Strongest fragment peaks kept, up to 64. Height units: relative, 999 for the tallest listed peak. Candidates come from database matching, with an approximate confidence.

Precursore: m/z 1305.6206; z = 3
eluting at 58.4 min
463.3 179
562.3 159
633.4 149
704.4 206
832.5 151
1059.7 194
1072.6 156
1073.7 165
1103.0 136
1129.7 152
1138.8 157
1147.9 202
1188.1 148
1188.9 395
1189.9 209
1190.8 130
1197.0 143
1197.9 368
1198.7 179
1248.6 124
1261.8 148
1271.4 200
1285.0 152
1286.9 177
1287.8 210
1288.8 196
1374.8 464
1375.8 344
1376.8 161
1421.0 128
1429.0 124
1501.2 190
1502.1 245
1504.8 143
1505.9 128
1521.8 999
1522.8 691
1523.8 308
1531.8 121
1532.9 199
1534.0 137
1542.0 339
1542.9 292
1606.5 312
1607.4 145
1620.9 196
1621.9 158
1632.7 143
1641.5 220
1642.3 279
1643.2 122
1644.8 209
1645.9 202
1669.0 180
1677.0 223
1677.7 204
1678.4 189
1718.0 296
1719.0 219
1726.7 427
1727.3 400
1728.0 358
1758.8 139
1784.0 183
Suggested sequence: TVYVEHDIDGSLSDLNC(cam)VEFVFADENLQAAVNTTK via the M+1 peak, probability 0.80 / TVYVEHDIDGSLSDLN(deam)C(cam)VEFVFADENLQAAVNTTK, probability 0.05
The extra dalton could be deamidation or an isotope peak.
Source protein: Elongation factor 3 (CHLRE_04g222700v5, A8ISZ1)
Position in protein: 506-540
Organism: Chlamydomonas reinhardtii
Precursor neutral mass: 3913.840 Da (M+1 peak)
Fragment assignments under the best match: y4 or b4 at 463.3; y5 at 562.3; y6 at 633.4; y7 at 704.4; y8 at 832.5; y10 at 1059.7; b9 at 1072.6; b20(2+) at 1147.9; b21-H2O(2+) at 1188.1; b22-H2O(2+) at 1261.8; y13 at 1374.8; y13+i at 1375.8; y14-NH3 at 1504.8; y14-NH3+i at 1505.9; y14 at 1521.8; y14+i at 1522.8; b14 at 1531.8; b27-H2O(2+) at 1532.9; b27(2+) at 1542.0; y15 at 1620.9; y15+i at 1621.9; b29(2+) at 1641.5; b15 at 1644.8; b15+i at 1645.9; b30(2+) at 1677.0; y31(2+) or b31(2+) at 1726.7; b16 at 1758.8

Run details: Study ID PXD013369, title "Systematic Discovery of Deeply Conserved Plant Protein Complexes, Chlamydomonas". The material is from Chlamydomonas reinhardtii. Sample details: run type: fraction series; material: whole cells; fraction: 50. Protease used: trypsin. The fragmentation method was CID. Fragment m/z values are accurate only to about 0.5.